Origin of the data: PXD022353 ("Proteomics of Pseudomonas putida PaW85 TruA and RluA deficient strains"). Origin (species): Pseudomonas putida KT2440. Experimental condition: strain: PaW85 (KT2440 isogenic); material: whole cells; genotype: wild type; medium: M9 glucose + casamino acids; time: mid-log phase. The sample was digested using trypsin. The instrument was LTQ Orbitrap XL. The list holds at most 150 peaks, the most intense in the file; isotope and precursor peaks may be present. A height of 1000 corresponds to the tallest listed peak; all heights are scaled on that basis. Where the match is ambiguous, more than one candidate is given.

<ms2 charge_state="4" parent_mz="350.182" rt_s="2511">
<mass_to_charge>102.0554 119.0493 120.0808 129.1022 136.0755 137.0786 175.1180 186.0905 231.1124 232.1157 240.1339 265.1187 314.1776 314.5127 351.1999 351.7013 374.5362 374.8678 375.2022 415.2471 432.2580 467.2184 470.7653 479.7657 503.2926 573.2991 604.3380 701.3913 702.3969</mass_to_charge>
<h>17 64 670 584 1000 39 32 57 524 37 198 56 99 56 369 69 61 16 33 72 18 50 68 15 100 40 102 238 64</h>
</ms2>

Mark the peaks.
mz,ion
432.2580,y3 +ERK
503.2926,y4 +A
604.3380,y5 +T
701.3913,y6 +P
415.2471,y7^2 +K
479.7657,y8^2 +E
374.5362,y9^3 +Y
129.1022,y1-18
470.7653,y8-18^2
102.0554,a1
120.0808,Imm-F
136.0755,Imm-Y
137.0786,Imm-Y 13C
374.8678,y9^3 13C
702.3969,y6 13C

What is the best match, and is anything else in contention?
* EFYEKPTAERK (prob. 0.99)

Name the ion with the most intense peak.
At m/z 136.0755: Imm-Y, corresponding to the immonium ion of tyrosine.

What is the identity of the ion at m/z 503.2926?
The ion observed at m/z 503.2926 is y4. It represents the last 4 residues (AERK), charge 1+.